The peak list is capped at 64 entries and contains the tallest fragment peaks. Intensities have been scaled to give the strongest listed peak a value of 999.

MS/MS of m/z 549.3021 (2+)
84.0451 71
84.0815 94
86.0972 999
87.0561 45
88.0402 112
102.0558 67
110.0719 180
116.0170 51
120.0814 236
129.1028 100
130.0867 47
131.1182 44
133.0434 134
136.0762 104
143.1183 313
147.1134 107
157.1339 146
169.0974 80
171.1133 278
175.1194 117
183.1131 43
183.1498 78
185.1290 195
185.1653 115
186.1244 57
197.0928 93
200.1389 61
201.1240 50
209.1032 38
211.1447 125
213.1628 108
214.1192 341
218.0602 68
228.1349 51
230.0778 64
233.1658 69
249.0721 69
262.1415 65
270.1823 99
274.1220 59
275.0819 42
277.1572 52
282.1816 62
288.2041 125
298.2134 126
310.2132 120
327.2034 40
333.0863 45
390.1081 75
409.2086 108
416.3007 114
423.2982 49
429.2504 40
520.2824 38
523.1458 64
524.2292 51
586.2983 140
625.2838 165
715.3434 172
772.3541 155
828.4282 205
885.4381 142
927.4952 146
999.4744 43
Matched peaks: 175.1194 (y_1), 586.2983 (y_4), 715.3434 (y_5), 828.4282 (y_6), 927.4952 (y_7), 171.1133 (b_2), 270.1823 (b_3), 143.1183 (a_2), 84.0451 (immonium E-H2O), 86.0972 (immonium L/I), 102.0558 (immonium E), 120.0814 (immonium F), 136.0762 (immonium Y)
What it could be:
* AVVLEYFTR, probability 0.99
PTMs: none | Chemical formula: C52H80N12O14 | Bond coverage: 5 of 8 | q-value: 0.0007 | Observed mass: 1096.590 Da | Stretches of unproven order: A1-V2, Y6-T8
Apparently also in the isolation window: VNLFTDFDK/2 at m/z 549.78, with 147.1134 (y_1), 214.1192 (b_2), 262.1415 (y_2), 327.2034 (b_3), 409.2086 (y_3), 625.2838 (y_5), 772.3541 (y_6), 885.4381 (y_7), 999.4744 (y_8)

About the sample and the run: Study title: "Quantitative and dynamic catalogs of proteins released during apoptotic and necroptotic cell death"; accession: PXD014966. Sample species: Homo sapiens. Recorded for this sample: time: 7 h; method: label-free. The peptides result from digestion with trypsin. Dissociation method: HCD.